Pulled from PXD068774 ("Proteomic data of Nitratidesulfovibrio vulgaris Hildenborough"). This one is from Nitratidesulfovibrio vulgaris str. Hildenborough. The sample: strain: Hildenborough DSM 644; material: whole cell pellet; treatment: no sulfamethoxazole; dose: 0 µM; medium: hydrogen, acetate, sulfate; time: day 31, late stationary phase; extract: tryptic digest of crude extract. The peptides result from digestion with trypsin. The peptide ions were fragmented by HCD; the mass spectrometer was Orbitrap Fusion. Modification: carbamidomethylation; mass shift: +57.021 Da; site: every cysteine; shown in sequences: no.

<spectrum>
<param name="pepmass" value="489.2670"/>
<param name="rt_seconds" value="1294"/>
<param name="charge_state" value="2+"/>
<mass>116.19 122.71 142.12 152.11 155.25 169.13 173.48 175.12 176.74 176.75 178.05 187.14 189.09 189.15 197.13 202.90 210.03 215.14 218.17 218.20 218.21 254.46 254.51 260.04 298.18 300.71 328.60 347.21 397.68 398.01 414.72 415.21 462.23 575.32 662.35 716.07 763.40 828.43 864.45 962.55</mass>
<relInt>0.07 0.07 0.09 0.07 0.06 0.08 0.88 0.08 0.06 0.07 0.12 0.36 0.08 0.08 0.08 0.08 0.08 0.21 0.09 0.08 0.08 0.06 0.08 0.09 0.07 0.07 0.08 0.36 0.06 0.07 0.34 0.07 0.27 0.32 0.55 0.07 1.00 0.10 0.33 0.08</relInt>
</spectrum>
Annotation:
y1: 175.12
y3: 347.21
y4: 462.23
y5: 575.32
y6: 662.35
y7: 763.40
y8: 864.45
b2: 215.14
b2-H2O: 197.13
b3-H2O: 298.18
a2: 187.14
internal TS: 189.09
Proposed peptide: LTTSLDATR 99%
Mods: none; Elemental formula: C40H72N12O16; Calculated monoisotopic mass: 976.5189 Da; Explained intensity: 53%; Bond coverage: 7 of 8; Protein match: Diadenylate cyclase (dacA, Q72CK3); Residues whose order the peaks leave open: A7-T8